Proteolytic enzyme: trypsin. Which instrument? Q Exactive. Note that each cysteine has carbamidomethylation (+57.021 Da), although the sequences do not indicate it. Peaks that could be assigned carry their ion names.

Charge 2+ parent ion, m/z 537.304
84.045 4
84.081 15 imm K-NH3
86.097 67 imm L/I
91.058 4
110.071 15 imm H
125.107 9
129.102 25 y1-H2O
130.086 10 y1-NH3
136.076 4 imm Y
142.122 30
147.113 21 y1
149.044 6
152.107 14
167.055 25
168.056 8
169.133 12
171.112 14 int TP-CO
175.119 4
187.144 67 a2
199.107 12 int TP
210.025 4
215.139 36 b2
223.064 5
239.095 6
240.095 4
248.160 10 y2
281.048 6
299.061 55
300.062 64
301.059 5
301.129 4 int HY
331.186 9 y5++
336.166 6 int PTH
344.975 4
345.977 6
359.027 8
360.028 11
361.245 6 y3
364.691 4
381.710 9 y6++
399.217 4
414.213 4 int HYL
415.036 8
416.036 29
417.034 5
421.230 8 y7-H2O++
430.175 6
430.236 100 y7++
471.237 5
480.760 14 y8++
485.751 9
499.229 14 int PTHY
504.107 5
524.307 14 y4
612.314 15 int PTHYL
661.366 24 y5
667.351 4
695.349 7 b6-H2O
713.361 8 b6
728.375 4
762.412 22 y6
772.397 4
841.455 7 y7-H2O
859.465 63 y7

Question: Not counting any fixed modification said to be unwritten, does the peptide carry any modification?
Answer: No.

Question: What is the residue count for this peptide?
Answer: It has 9 residues.

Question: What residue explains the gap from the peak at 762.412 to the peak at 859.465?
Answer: Subtraction gives 97.053, which matches the residue mass of proline (P) (97.053).

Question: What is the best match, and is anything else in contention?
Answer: LTPTHYLTK (0.99)

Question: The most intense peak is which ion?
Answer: Peak at m/z 430.236, assigned y7++: the last 7 residues (PTHYLTK), charge 2+.

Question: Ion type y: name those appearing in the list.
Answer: y1, y2, y3, y4, y5, y6, y7 and y8.

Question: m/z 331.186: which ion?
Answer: The peak at m/z 331.186 is the ion y5++, which here means the last 5 residues (HYLTK), charge 2+.

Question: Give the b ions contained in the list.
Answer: b2 and b6.